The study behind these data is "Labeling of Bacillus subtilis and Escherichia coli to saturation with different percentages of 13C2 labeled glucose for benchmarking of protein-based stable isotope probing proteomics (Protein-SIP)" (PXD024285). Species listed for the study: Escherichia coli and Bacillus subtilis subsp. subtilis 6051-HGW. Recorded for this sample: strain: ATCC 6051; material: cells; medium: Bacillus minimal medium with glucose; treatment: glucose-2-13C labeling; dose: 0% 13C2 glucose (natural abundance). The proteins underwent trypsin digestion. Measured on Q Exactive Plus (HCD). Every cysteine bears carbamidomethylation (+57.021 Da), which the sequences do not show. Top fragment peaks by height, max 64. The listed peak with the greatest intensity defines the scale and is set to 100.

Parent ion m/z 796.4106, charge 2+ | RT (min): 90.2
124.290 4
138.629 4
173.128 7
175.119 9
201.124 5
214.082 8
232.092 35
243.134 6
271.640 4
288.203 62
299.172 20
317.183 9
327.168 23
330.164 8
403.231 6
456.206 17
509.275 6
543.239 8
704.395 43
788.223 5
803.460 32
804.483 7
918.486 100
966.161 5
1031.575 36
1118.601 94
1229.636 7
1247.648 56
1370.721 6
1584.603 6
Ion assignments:
y8: 918.486
y10: 1118.601
y2: 288.203
y11: 1247.648
y6: 704.395
y9: 1031.575
b3: 232.092
y7: 803.460
b4-H2O: 327.168
b5-H2O: 456.206
y1: 175.119
b3-H2O: 214.082
b6-H2O: 543.239
int SIE: 330.164
y11-H2O: 1229.636
int SI-CO: 173.128
int IE: 243.134
y3: 403.231
int SI: 201.124
Possible peptides:
1. SGSIESIDVSLTDLR (99%)
Precursor error: -2.2 ppm
Organism: Bacillus subtilis
Observed mass: 1590.807 Da